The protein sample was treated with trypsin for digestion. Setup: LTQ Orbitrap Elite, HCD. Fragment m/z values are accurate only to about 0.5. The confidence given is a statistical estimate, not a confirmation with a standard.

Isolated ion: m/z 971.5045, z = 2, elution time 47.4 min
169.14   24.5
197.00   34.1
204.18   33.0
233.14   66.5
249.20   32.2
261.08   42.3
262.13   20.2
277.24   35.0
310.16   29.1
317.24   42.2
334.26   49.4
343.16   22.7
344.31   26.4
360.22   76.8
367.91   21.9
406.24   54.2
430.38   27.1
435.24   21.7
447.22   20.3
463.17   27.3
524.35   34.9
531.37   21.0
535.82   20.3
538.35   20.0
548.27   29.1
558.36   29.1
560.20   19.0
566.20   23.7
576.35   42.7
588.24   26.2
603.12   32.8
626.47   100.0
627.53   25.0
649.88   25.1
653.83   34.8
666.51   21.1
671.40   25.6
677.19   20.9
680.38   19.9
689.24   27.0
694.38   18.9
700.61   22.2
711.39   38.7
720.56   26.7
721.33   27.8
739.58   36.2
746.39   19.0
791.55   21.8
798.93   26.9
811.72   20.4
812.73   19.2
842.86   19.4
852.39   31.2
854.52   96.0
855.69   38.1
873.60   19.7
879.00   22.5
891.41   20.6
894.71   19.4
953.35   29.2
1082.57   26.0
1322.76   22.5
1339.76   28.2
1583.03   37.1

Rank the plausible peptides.
  M[Oxidation]IVNEQEIDPMPVIIGK (prob. 99%)

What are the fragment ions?
mz,ion
204.18,y2
233.14,a2
261.08,b2
317.24,y3
343.16,b3-NH3
360.22,b3
430.38,y4
626.47,y6
627.53,y6 M+1
854.52,y8
855.69,y8 M+1
1082.57,y10
1322.76,y12-NH3
1339.76,y12
1583.03,y14

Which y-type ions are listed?
y2, y3, y4, y6, y8, y10, y12 and y14.

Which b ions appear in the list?
b2 and b3.

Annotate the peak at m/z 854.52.
You are looking at y8 at m/z 854.52, which corresponds to the last 8 residues (PMPVIIGK), charge 1+.